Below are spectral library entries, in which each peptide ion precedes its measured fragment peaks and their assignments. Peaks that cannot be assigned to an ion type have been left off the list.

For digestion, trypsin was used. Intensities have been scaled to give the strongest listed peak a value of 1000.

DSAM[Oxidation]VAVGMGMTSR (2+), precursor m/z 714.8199
175.119|167 y_1,
185.056|209 b_2-H2O,
203.066|53 b_2,
219.079|86 internal-AM[Oxidation],
247.110|79 internal-M[Oxidation]V,
256.093|663 b_3-H2O,
262.150|59 y_2,
274.103|527 b_3,
318.148|82 internal-AM[Oxidation]V,
403.127|55 b_4-H2O,
421.138|307 b_4,
551.260|198 y_5,
591.242|70 b_6,
682.301|62 y_6,
739.321|854 y_7,
838.391|508 y_8,
909.428|1000 y_9,
1008.494|342 y_10
ID confidence: confident

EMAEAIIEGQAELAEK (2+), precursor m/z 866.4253
102.055|67 a_1,
129.102|144 y_1-H2O,
147.112|148 y_1,
185.128|72 internal-AI,
201.087|534 internal-AE,
215.138|180 internal-IE-CO,
233.095|220 a_2,
243.079|67 b_2-H2O,
243.133|158 internal-IE,
258.145|108 y_2-H2O,
261.090|252 b_2,
272.123|480 internal-AEA,
276.155|99 y_2,
314.116|238 b_3-H2O,
314.169|185 internal-EAI,
332.126|220 b_3,
347.192|192 y_3,
385.207|128 internal-AEAI,
386.166|67 internal-EGQA,
403.163|148 internal-MAEA,
443.158|272 b_4-H2O,
460.275|259 y_4,
461.169|152 b_4,
504.211|75 a_5,
514.195|283 b_5-H2O,
532.206|278 b_5,
589.320|148 y_5,
627.279|81 b_6-H2O,
645.289|201 b_6,
660.356|243 y_6,
788.410|71 y_7,
845.434|720 y_8,
956.465|66 y_9-H2O,
974.476|714 y_9,
1087.560|1000 y_10,
1200.643|398 y_11,
1271.682|251 y_12,
1400.726|74 y_13,
1471.754|77 y_14
ID confidence: confident